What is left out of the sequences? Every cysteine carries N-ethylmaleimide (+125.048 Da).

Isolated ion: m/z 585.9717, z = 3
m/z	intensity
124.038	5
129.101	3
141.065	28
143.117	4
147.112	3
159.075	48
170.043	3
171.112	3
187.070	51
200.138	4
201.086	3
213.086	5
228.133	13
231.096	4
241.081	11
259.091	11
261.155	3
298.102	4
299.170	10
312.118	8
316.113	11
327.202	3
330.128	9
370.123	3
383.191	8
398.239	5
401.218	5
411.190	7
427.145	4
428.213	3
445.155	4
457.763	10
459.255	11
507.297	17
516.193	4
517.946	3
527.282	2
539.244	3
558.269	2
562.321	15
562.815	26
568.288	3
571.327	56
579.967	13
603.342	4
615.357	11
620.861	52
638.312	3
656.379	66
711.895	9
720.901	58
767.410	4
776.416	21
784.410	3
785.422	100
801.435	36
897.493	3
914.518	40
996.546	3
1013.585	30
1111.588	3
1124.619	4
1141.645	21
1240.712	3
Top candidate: GEEEAVQVIWRPTNK (prob. 0.99)
Mods: none; Calculated mass: 1754.8951 Da; Matched intensity: 91%; Bonds covered: 12 of 14; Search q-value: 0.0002; Taxon: Rhodotorula toruloides; Precursor neutral mass: 1754.893 Da
Annotated peaks: y1-H2O = 129.10, internal AV-CO = 143.12, y1 = 147.11, a2 = 159.08, internal AV = 171.11, b2 = 187.07, internal VQ-CO = 200.14, internal EA = 201.09, internal VQ = 228.13, internal EE-CO = 231.10, internal EE-H2O = 241.08, internal EE = 259.09, y2 = 261.16, b3-H2O = 298.10, internal AVQ = 299.17, internal EEA-H2O = 312.12, b3 = 316.11, internal VQV = 327.20, internal EEA = 330.13, internal AVQV = 398.24, y6++ = 401.22, b4-H2O = 427.15, internal EAVQ = 428.21, b4 = 445.16, y7++ = 457.76, y4 = 459.26, y8++ = 507.30, b5 = 516.19, y9-H2O++ = 562.32, y9-NH3++ = 562.82, y9++ = 571.33, p-H2O+++ = 579.97, y5 = 615.36, y10++ = 620.86, y11++ = 656.38, y12-H2O++ = 711.90, y12++ = 720.90, y13-H2O++ = 776.42, y6-NH3 = 784.41, y13++ = 785.42, y6 = 801.44, y7-NH3 = 897.49, y7 = 914.52, y8 = 1013.59, y9-NH3 = 1124.62, y9 = 1141.65, y10 = 1240.71

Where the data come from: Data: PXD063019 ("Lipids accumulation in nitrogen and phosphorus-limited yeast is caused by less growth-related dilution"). Organisms in this study: Yarrowia lipolytica and Rhodotorula toruloides. Sample conditions: strain: IFO0880; material: cells; method: label-free data-dependent acquisition, Orbitrap Fusion Lumos. Proteins were digested with trypsin. Fragmentation was carried out by HCD.